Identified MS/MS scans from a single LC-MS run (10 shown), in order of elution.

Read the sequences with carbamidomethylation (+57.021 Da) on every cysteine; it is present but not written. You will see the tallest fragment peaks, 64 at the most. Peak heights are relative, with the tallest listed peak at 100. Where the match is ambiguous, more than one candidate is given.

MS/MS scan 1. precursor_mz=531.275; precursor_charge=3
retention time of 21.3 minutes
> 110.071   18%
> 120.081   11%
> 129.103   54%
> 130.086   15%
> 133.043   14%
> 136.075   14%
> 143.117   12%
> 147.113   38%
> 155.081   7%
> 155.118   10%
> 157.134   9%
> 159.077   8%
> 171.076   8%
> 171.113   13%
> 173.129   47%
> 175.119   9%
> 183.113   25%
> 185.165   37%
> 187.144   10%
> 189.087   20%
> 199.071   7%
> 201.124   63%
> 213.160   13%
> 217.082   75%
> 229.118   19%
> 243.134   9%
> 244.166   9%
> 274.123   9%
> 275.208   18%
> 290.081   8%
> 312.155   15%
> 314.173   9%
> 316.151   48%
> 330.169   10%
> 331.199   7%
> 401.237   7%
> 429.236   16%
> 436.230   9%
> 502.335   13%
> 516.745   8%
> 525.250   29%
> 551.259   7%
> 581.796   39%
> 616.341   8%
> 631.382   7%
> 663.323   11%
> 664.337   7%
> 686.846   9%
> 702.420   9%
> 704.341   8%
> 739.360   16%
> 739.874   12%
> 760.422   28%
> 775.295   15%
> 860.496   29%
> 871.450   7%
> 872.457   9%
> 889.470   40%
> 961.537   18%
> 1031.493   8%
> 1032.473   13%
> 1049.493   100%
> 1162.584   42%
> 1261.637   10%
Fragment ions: 147.113 y1 +K, 275.208 y2 +K, 502.335 y4 +NI, 631.382 y5 +E, 760.422 y6 +E, 889.470 y7 +E, 1049.493 y8 +C, 525.250 y8++, 1162.584 y9 +I, 581.796 y9++, 1261.637 y10 +V, 739.360 y12++ +SE, 201.124 b2 +LS, 330.169 b3 +E, 429.236 b4 +V, 129.103 y1-H2O, 130.086 y1-NH3, 871.450 y7-H2O, 436.230 y7-H2O++, 1031.493 y8-H2O, 1032.473 y8-NH3, 516.745 y8-NH3++, 686.846 y11-H2O++, 183.113 b2-H2O, 312.155 b3-H2O, 173.129 a2, 185.165 int. VI-CO, 189.087 int. SE-CO, 199.071 int. SE-H2O, 213.160 int. VI, 217.082 int. SE, 229.118 int. EV, 274.123 int. IC, 290.081 int. CE, 316.151 int. SEV, 133.043 imm(C(cam)), 872.457 y7-H2O M+1
Assignment: LSEVICEEENIKK isolated at M+1
Probability correct: 99%
Also possible: nothing close

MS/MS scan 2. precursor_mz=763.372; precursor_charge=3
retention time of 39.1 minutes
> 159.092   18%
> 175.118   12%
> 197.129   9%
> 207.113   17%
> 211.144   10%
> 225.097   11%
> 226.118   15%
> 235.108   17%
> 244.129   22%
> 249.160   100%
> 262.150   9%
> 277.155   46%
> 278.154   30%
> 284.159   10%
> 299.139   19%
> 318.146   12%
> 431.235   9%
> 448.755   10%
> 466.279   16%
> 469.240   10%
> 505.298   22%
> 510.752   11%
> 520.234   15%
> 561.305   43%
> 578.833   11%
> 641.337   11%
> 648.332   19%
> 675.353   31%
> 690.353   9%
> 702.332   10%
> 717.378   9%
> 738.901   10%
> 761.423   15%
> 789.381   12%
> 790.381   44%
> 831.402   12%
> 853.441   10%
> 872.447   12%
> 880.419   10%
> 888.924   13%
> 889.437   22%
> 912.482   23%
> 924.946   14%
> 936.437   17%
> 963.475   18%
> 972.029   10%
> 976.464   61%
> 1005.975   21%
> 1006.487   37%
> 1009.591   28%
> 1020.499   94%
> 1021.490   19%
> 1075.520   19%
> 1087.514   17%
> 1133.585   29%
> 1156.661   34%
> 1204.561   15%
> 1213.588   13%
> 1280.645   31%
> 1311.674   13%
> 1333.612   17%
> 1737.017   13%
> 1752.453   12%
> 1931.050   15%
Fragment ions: 278.154 y2 +MK, 561.305 y5 +PSV, 675.353 y6 +N, 790.381 y7 +D, 976.464 y8 +W, 1075.520 y9 +V, 1204.561 y10 +E, 1333.612 y11 +E, 888.924 y15++, 1005.975 y17++ +YA, 1087.514 y18++ +Y, 277.155 b2 +IY, 880.419 y15-NH3++, 469.240 b8-NH3++, 249.160 a2, 284.159 int. PSV, 159.092 imm(W)
Assignment: IYYATVDKEEVWDNPSVMK isolated at M+1
Probability correct: 99%
Also possible: nothing close

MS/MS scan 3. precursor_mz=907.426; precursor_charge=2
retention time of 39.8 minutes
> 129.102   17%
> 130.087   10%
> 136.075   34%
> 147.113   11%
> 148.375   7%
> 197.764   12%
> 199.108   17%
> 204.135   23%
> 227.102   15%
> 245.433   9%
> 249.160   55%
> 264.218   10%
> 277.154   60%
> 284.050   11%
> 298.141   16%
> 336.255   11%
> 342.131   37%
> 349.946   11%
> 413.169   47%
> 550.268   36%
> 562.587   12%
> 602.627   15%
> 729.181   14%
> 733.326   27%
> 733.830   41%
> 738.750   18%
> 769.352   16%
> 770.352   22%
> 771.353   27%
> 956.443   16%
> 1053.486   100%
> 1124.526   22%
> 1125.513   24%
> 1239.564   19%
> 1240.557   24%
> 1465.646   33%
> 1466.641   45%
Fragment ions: 147.113 y1 +K, 204.135 y2 +G, 550.268 y5 +SCV, 770.352 y7 +GY, 956.443 y8 +W, 1053.486 y9 +P, 1124.526 y10 +A, 1239.564 y11 +D, 1465.646 y13 +PE, 733.326 y13++, 277.154 b2 +LY, 129.102 y1-H2O, 130.087 y1-NH3, 249.160 a2, 199.108 int. PE-CO, 227.102 int. PE, 298.141 int. APE, 342.131 int. PED, 413.169 int. APED, 136.075 imm(Y), 733.830 y13++ M+1, 771.353 y7 M+1, 1240.557 y11 M+1, 1466.641 y13 M+1
Assignment: LYAPEDAPWGYSCVGK isolated at M+1
Probability correct: 99%
Also possible: nothing close

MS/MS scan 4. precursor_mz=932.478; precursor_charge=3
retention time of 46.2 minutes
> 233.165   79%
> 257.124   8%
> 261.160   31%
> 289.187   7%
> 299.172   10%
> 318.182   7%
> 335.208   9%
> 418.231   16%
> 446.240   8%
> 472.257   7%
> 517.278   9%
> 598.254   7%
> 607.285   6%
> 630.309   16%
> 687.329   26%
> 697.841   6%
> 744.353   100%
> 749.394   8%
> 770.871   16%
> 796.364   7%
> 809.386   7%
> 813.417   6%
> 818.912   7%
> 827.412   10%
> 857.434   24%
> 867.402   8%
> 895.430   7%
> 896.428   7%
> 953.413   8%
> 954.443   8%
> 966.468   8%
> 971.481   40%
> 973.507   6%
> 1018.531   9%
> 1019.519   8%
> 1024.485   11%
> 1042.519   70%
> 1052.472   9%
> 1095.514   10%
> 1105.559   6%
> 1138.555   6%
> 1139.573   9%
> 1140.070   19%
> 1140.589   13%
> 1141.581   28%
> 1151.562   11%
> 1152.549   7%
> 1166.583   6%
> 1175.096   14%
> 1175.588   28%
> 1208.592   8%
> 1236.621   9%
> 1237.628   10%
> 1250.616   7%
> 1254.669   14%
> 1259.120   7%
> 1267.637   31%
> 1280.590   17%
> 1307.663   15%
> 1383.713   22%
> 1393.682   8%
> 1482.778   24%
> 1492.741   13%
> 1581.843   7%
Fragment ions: 289.187 y3 +AAK, 418.231 y4 +E, 630.309 y6 +PD, 687.329 y7 +G, 744.353 y8 +G, 857.434 y9 +I, 971.481 y10 +N, 1042.519 y11 +A, 1141.581 y12 +V, 1254.669 y13 +L, 1383.713 y14 +E, 1482.778 y15 +V, 1581.843 y16 +V, 1139.573 y23++, 1175.096 y24++ +A, 1267.637 y26++ +GQ, 261.160 b2 +FI, 318.182 b3 +G, 446.240 b4 +Q, 517.278 b5 +A, 607.285 b12++, 770.871 b15++ +VVE, 827.412 b16++ +L, 954.443 y10-NH3, 1237.628 y13-NH3, 1166.583 y24-NH3++, 1259.120 y26-NH3++, 1393.682 b14-H2O, 697.841 b14-NH3++, 818.912 b16-NH3++, 233.165 a2, 257.124 int. GQA, 299.172 int. IGQ, 1140.070 y23++ M+1
Assignment: FIGQASQTADGHVVELVANIGGPDEAAK isolated at M+1
Probability correct: 99%
Also possible: nothing close

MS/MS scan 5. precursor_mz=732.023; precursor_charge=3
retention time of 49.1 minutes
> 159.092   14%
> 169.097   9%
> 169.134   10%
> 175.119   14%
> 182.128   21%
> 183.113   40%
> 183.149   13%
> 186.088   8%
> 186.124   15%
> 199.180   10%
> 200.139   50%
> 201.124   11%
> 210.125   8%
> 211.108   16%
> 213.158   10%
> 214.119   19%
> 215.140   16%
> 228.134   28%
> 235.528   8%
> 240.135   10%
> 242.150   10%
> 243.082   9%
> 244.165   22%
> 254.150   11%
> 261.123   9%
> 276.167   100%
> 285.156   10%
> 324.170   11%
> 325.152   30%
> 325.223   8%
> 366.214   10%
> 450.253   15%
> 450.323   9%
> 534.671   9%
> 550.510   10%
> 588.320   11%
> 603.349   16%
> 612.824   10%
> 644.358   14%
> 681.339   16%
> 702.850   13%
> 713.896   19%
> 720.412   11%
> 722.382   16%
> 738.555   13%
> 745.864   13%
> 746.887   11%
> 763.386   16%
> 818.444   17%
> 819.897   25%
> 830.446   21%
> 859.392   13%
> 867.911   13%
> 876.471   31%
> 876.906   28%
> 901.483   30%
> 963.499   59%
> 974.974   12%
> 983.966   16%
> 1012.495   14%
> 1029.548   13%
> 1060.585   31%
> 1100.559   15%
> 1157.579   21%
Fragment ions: 175.119 y1 +R, 276.167 y2 +T, 603.349 y5 +IVD, 763.386 y6 +C, 876.471 y7 +L, 963.499 y8 +S, 1100.559 y9 +H, 1157.579 y10 +G, 681.339 y12++ +GF, 745.864 y13++ +E, 876.906 y15++ +DF, 228.134 b2 +QV, 867.911 y15-H2O++, 210.125 b2-H2O, 211.108 b2-NH3, 324.170 b3-H2O, 325.152 b3-NH3, 200.139 a2, 183.113 int. SL-H2O, 186.124 int. VN-CO, 201.124 int. SL, 214.119 int. VN
Assignment: QVNVDFEGFGHSLCIVDTR isolated at M+1
Probability correct: 99%
Also possible: nothing close

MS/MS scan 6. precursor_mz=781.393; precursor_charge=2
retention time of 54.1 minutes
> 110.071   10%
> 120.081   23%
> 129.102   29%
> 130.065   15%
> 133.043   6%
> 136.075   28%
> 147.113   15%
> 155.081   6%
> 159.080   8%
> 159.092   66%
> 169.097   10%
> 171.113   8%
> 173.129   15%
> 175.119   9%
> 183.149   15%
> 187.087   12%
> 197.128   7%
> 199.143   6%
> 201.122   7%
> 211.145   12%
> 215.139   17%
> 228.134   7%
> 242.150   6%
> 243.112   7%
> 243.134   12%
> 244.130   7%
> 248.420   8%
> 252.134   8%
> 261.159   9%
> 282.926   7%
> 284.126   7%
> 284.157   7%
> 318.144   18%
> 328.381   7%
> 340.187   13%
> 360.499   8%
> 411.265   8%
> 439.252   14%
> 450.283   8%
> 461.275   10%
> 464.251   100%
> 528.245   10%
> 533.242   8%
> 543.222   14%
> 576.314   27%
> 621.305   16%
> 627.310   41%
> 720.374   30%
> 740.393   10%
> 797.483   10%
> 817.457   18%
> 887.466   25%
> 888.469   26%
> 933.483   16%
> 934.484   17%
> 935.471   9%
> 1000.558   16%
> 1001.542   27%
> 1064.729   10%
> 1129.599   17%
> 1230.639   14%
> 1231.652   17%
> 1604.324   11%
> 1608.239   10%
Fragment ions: 147.113 y1 +K, 464.251 y4 +PGY, 627.310 y5 +Y, 740.393 y6 +I, 887.466 y7 +F, 1000.558 y8 +I, 1129.599 y9 +E, 1230.639 y10 +T, 934.484 b8, 129.102 y1-H2O, 543.222 b5-H2O, 318.144 int. YPG, 120.081 imm(F), 136.075 imm(Y), 159.092 imm(W), 888.469 y7 M+1, 1231.652 y10 M+1
Assignment: SGWTEIFIYPGYK isolated at M+1
Probability correct: 99%
Also possible: nothing close

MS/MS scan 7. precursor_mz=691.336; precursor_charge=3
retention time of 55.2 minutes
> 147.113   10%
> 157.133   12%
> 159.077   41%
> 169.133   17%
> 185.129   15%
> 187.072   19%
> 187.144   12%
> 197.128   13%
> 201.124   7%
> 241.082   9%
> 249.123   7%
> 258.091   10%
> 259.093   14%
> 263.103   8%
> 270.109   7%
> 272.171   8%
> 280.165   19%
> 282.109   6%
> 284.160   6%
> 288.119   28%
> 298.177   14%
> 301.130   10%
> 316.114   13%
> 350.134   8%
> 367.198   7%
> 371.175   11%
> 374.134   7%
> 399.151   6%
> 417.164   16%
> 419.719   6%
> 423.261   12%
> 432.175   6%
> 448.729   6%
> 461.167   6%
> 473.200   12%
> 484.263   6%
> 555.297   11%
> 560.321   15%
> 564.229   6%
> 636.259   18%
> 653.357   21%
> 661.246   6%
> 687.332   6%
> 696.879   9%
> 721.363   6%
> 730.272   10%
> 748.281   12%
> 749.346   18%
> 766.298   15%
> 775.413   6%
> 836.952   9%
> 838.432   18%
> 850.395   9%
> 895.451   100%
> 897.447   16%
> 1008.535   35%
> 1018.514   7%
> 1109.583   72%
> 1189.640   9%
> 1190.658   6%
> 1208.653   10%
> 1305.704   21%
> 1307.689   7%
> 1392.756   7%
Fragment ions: 147.113 y1 +K, 423.261 y3 +YL, 560.321 y4 +H, 838.432 y6 +FM, 419.719 y6++, 895.451 y7 +G, 1008.535 y8 +I, 1109.583 y9 +T, 555.297 y9++, 1208.653 y10 +V, 1305.704 y11 +P, 653.357 y11++, 696.879 y12++ +S, 159.077 b2 +TG, 288.119 b3 +E, 417.164 b4 +E, 564.229 b5 +F, 766.298 b7 +DS, 270.109 b3-H2O, 399.151 b4-H2O, 661.246 b6-H2O, 748.281 b7-H2O, 169.133 int. PV-CO, 187.072 int. GE, 197.128 int. PV, 201.124 int. VT, 241.082 int. EE-H2O, 259.093 int. EE, 263.103 int. FD, 280.165 int. PVT-H2O, 284.160 int. SPV, 298.177 int. PVT, 301.130 int. HY, 316.114 int. GEE, 350.134 int. FDS, 432.175 int. MHY, 473.200 int. GFMH
Assignment: TGEEFDSPVTIGFMHYLK isolated at M+1
Probability correct: 99%
Also possible: nothing close

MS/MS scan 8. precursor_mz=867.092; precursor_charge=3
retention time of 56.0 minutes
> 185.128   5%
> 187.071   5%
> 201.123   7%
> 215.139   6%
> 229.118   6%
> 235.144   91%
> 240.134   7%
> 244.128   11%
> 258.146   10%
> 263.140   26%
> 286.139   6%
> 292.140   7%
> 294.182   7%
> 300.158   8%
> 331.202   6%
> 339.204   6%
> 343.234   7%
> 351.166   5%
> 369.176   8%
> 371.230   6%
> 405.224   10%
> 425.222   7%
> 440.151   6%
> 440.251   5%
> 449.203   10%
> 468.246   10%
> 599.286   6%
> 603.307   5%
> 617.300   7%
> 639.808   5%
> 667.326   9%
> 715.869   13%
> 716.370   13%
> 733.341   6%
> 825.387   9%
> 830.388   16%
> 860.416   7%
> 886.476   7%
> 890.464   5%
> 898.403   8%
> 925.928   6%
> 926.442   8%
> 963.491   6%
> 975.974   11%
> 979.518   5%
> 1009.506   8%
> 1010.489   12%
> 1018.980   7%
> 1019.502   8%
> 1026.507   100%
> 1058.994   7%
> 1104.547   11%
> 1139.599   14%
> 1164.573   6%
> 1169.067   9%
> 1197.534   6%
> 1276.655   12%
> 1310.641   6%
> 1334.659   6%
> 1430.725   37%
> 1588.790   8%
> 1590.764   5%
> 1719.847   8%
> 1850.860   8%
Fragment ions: 294.182 y2 +FK, 425.222 y3 +M, 667.326 y5 +NQ, 830.388 y6 +Y, 1026.507 y8 +PV, 1139.599 y9 +I, 1276.655 y10 +H, 1430.725 y12 +PG, 715.869 y12++, 1588.790 y14 +GT, 1719.847 y15 +M, 860.416 y15++, 1850.860 y16 +M, 925.928 y16++, 1018.980 y18++ +SV, 263.140 b2 +YV, 449.203 b4 +EG, 1010.489 y18-NH3++, 235.144 a2, 187.071 int. EG, 201.123 int. LS, 229.118 int. VE, 240.134 int. GLS-H2O, 258.146 int. GLS, 286.139 int. VEG, 292.140 int. PGH, 300.158 int. EGL, 405.224 int. PGHI, 716.370 y12++ M+1
Assignment: YVEGLSVMMGTPGHIPVYNQMFK isolated at M+1
Probability correct: 99%
Also possible: nothing close

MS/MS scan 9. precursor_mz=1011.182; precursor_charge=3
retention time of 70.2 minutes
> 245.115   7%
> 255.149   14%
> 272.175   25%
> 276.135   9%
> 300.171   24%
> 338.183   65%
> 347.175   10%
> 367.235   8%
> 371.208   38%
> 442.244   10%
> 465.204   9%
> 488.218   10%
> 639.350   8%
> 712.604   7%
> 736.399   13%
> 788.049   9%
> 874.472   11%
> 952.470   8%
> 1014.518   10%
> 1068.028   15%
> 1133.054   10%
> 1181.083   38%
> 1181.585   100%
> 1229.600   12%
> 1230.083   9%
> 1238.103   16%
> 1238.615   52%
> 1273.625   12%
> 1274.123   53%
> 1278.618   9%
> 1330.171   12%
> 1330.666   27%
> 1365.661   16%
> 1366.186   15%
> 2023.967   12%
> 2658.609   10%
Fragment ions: 338.183 y2 +YR, 736.399 y6, 1068.028 y18++, 1181.083 y20++ +PE, 1238.103 y21++ +N, 1273.625 y22++ +A, 1330.171 y23++ +L, 300.171 b2 +WL, 371.208 b3 +A, 1229.600 y21-NH3++, 272.175 a2, 442.244 int. RGDL, 1181.585 y20++ M+1, 1238.615 y21++ M+1, 1274.123 y22++ M+1, 1330.666 y23++ M+1
Assignment: WLALANPELCDLIQDNVRGDLLGDYR isolated at M+2
Probability correct: 90%
Also possible: nothing close

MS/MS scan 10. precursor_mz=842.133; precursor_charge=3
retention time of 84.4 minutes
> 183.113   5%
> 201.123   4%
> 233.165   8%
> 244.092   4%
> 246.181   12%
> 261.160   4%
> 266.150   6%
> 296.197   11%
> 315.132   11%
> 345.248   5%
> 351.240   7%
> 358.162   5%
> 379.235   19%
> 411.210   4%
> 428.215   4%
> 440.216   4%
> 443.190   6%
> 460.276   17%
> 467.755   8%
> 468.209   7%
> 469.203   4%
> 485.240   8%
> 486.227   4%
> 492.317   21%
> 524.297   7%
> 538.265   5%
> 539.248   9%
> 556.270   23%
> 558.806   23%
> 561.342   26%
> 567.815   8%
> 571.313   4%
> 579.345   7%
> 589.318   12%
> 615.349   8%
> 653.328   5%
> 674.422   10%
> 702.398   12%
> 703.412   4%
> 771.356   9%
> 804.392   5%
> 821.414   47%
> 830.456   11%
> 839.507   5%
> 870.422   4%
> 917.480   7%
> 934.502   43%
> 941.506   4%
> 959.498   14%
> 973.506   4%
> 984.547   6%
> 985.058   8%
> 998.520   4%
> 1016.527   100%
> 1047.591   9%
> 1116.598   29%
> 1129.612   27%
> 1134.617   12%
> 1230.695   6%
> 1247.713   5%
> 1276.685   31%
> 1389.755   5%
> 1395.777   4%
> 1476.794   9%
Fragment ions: 246.181 y2 +VK, 345.248 y3 +V, 460.276 y4 +D, 589.318 y5 +E, 702.398 y6 +L, 830.456 y7 +Q, 959.498 y8 +E, 1016.527 y9 +G, 1129.612 y10 +L, 1276.685 y11 +F, 1389.755 y12 +I, 1476.794 y13 +S, 984.547 y18++, 485.240 b5, 556.270 b6 +A, 653.328 b7 +P, 821.414 b9 +PA, 934.502 b10 +I, 1047.591 b11 +I, 1134.617 b12 +S, 1247.713 b13 +I, 571.313 y5-H2O, 941.506 y8-H2O, 998.520 y9-H2O, 468.209 b5-NH3, 538.265 b6-H2O, 539.248 b6-NH3, 804.392 b9-NH3, 917.480 b10-NH3, 1116.598 b12-H2O, 1230.695 b13-NH3, 183.113 int. IS-H2O, 201.123 int. IS, 233.165 int. IF-CO, 244.092 int. NE, 261.160 int. IF, 266.150 int. APP, 315.132 int. ANE, 358.162 int. LED, 379.235 int. PPAI, 428.215 int. LGEQ, 492.317 int. PPAII
Assignment: LGANEAPPAIISIFLGEQLEDVVK isolated at M+1
Probability correct: 99%
Also possible: nothing close

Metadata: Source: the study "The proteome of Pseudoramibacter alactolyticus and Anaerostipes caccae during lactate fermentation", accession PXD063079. The study covers Anaerostipes caccae and Pseudoramibacter alactolyticus. Recorded for this sample: material: cells; time: mid-exponential phase. Proteins were proteolysed with trypsin. Mass spectrometer: Q Exactive. Fragmentation method: HCD.